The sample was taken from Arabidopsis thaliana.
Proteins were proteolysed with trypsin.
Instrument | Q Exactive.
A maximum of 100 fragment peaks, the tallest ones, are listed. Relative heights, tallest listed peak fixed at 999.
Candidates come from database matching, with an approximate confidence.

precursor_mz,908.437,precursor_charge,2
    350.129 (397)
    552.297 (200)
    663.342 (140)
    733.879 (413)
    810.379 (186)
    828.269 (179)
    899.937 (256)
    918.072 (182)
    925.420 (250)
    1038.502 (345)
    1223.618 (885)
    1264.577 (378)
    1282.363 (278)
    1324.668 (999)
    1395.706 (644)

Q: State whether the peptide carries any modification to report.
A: No, none.

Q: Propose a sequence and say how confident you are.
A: GYEAATGKIDEELEYK (high, 99%)

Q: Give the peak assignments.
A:
552.297 → y4
663.342 → y5-H2O
733.879 → y13^2
810.379 → y6
899.937 → parent-NH3^2
925.420 → y7
1038.502 → y8
1223.618 → y10
1264.577 → b12
1324.668 → y11
1395.706 → y12

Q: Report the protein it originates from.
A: Subtilisin-like protease SBT1.3 (SBT1.3, Q9FLI4), residues 204 to 219 (other genes whose proteins hold it: 2).